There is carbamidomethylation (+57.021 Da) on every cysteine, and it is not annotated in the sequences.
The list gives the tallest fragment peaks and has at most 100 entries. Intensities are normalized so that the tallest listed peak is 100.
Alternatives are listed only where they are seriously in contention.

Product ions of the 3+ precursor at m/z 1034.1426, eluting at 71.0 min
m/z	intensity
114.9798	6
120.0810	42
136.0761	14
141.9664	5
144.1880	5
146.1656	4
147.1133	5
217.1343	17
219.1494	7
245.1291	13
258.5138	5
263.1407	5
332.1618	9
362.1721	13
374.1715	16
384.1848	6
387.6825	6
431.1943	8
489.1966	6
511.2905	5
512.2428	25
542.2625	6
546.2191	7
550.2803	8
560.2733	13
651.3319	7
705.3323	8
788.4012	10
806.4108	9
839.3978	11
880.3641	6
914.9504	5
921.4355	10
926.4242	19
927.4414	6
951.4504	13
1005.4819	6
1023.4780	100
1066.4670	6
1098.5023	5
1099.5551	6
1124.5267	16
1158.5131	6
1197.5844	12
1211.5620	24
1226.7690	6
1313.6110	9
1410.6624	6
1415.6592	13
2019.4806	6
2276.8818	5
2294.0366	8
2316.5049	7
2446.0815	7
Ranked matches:
#1 VFDPFSLDLYDPFEGFSTPSGMTNTTSK 90%
Modifications: none; Molecular formula: C141H202N30O47S; Calculated monoisotopic mass: 3099.4059 Da; Error: +0.0 ppm; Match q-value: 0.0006; Source protein: (rape) hypothetical protein (DARMORV10_C03P70550.1, A0A816IQ34); Residues: 15-42; Protein's organism: Brassica napus; Neutral mass: 3099.406 Da; Cleavage: one end was not made by the enzyme; Residues whose order the peaks leave open: V1-D3, P4-L7, L9-Y10, D11-E14, G15-F16, G21-M22, N24-S27
Annotated peaks:
120.08,imm(F)
136.08,imm(Y)
147.11,y1
217.13,int PF-CO
219.15,a2
245.13,int PF
332.16,int PFS
362.17,b3
374.17,int PFE
431.19,int PFEG
489.20,int DPFE
512.24,y10++
550.28,y5
560.27,int PFSLD
651.33,y6
788.40,b7-H2O
806.41,b7
839.40,y8
921.44,b8
926.42,y9
1023.48,y10
1124.53,y11
1197.58,b10
1211.56,y12
1415.66,y14

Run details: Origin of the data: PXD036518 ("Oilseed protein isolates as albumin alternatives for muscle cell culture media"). Experimental condition: organism: Brassica napus; material: rapeseed protein isolate; extract: alkaline extraction, acid precipitation, soluble at pH 7.2, ultrafiltration 3 kDa. Proteolysis: trypsin. Instrument used: Orbitrap Exploris 480. Fragmentation used: HCD.